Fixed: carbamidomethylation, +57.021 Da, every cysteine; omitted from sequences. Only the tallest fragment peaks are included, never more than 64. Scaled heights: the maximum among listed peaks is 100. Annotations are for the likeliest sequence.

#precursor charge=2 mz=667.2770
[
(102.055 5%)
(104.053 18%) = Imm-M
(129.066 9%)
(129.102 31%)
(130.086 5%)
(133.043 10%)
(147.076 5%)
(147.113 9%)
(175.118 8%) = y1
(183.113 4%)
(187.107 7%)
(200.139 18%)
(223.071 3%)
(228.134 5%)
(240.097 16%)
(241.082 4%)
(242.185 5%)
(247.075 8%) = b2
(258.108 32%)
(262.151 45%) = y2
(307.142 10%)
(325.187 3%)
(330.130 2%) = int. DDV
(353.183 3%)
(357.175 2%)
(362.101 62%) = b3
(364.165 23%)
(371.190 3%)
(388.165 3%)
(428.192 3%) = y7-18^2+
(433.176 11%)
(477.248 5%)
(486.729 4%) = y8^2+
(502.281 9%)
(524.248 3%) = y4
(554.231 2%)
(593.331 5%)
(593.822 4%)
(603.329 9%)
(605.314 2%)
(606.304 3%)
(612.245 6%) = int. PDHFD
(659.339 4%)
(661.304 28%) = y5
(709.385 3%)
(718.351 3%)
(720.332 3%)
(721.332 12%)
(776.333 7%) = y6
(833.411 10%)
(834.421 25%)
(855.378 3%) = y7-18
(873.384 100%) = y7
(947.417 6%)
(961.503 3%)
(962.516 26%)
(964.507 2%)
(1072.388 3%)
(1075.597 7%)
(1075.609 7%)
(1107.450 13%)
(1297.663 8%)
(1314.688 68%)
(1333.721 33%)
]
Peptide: MDDVPDHFDSR
Confidence: high, 99%
Next best: none
Modified residues: none
Formula: C55H80N16O21S
Intensity explained: 37%
Protein: Peptidase C1A papain C-terminal domain-containing protein (NEMVEDRAFT_v1g191860, A7SNX0)
Protein positions: 1-11
Species: Nematostella vectensis
Measured neutral mass: 1332.539 Da
Residues whose order the peaks leave open: M1-D2, F8-D9

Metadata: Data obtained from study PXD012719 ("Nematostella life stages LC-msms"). Species sampled: Nematostella vectensis. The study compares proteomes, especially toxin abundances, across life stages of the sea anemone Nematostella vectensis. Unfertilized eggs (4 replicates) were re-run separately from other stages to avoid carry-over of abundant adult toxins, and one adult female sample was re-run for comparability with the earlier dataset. Proteolysis was carried out with trypsin. The measurements were made on Q Exactive. Peaks come from MaxQuant's processed lists, in which most multiply charged fragments are given as 1+.